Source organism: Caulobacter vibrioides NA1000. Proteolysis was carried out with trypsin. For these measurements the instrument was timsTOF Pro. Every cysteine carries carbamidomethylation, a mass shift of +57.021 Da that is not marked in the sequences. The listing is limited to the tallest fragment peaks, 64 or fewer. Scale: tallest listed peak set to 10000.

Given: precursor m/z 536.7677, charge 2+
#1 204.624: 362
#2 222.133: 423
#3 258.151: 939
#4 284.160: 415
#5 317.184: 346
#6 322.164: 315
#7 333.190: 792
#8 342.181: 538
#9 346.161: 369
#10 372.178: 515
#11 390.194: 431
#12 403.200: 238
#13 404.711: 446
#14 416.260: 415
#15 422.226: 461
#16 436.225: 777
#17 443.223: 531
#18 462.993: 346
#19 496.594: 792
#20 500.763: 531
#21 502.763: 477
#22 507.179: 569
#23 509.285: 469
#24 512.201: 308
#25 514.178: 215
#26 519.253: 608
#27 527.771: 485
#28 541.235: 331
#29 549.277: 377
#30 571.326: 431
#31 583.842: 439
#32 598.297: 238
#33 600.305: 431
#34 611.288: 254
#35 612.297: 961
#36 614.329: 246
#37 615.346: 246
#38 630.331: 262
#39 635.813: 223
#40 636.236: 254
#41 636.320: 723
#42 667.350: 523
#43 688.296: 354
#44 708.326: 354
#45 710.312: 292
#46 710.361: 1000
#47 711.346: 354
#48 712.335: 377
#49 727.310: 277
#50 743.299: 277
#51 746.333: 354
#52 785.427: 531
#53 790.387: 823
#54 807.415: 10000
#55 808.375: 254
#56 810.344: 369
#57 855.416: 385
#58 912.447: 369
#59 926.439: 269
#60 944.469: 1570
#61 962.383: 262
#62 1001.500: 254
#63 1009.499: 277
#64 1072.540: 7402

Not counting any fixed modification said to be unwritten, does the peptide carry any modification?
None.

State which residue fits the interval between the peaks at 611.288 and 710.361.
The gap is 99.073, which matches valine (V), residue mass 99.068.

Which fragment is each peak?
y4 at 611.288 | y5 at 710.361 | y6 at 807.415 | y7 at 944.469 | y8 at 1001.500 | b6 at 549.277 | b7 at 712.335 | y6-NH3 at 790.387 | precursor-H2O^2 at 527.771 | PVS internal at 284.160

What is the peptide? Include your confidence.
AGHPVSYWR
Chance of being right: 0.99